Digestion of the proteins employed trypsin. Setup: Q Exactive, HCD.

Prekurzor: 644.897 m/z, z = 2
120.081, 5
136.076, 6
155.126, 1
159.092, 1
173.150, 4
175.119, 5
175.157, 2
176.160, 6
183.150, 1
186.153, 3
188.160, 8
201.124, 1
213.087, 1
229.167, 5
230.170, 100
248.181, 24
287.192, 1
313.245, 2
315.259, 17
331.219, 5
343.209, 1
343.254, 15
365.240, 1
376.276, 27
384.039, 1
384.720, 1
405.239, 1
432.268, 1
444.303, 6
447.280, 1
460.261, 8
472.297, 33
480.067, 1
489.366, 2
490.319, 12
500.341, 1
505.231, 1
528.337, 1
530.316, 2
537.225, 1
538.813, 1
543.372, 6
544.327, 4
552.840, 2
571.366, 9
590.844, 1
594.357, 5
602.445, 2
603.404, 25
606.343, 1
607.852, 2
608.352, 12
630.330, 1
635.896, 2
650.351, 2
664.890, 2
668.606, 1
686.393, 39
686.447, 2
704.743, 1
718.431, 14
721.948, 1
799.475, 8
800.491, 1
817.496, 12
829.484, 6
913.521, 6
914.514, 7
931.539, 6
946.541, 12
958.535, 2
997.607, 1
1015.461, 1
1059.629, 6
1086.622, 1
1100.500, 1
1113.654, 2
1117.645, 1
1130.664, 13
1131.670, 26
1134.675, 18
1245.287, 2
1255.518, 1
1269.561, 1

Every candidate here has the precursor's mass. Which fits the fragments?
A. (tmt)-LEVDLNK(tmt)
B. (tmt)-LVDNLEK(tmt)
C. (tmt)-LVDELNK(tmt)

A; (tmt)-LEVDLNK(tmt). Matched b and y fragment ions: 12 for A, 4 for B and 8 for C.

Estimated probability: 99%
What each peak is: 230.170 = cleaved tag; 315.259 = a1; 343.254 = b1; 376.276 = y1; 444.303 = a2; 472.297 = b2; 490.319 = y2; 543.372 = a3; 571.366 = b3; 603.404 = y3; 635.896 = prec-H2O 2+; 686.393 = b4; 718.431 = y4; 799.475 = b5; 817.496 = y5; 913.521 = b6; 946.541 = y6